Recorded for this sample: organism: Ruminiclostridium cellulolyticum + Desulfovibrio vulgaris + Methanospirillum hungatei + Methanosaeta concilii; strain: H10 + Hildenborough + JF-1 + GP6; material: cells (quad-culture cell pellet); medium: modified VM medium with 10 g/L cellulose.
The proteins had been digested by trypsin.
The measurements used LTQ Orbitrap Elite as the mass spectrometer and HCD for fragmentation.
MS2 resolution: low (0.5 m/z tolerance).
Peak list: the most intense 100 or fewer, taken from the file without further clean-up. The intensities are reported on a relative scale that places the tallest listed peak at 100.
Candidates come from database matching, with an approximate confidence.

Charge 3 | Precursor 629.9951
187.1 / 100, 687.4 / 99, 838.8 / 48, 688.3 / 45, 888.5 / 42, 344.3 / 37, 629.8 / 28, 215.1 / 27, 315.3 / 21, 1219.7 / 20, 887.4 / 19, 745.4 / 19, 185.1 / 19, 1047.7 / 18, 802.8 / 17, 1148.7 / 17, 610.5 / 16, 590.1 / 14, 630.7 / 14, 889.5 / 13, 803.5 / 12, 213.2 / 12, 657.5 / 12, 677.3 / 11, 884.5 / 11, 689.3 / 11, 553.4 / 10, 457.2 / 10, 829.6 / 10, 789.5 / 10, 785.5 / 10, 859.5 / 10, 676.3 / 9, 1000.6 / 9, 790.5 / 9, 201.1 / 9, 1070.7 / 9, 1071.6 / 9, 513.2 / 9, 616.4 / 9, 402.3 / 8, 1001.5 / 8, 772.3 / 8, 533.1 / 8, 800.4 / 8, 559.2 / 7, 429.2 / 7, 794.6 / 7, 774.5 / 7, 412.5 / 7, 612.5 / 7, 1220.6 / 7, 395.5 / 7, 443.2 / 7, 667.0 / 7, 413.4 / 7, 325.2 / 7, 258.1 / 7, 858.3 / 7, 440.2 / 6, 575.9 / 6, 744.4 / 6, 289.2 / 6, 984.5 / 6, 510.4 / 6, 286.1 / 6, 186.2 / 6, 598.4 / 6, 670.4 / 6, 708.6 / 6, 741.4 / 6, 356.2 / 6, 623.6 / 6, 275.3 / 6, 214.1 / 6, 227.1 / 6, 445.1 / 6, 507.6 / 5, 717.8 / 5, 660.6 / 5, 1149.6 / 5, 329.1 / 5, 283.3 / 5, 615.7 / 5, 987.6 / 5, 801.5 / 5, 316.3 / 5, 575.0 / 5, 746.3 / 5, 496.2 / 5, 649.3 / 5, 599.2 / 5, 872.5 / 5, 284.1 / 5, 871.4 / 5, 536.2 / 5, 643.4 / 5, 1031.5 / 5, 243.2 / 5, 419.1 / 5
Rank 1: VLAEFDNVLSIPGEEQK
Confidence: 0.99
PTMs: none | Chemical formula: C84H134N20O29 | Error: +0.5 ppm | Bond coverage: 8 of 16 | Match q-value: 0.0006 | Protein match: Probable GTP-binding protein EngB (engB, B8I8N7) | Observed mass: 1886.963 Da
Assigned peaks: 687.4 y6, 838.8 y15(2+), 688.3 y6 M+1, 888.5 b8, 344.3 y6(2+), 887.4 y8, 185.1 a2, 802.8 y14(2+), 889.5 b8 M+1, 213.2 b2, 829.6 y15-H2O(2+), 789.5 b7, 1000.6 y9, 772.3 b7-NH3, 800.4 y7, 275.3 y2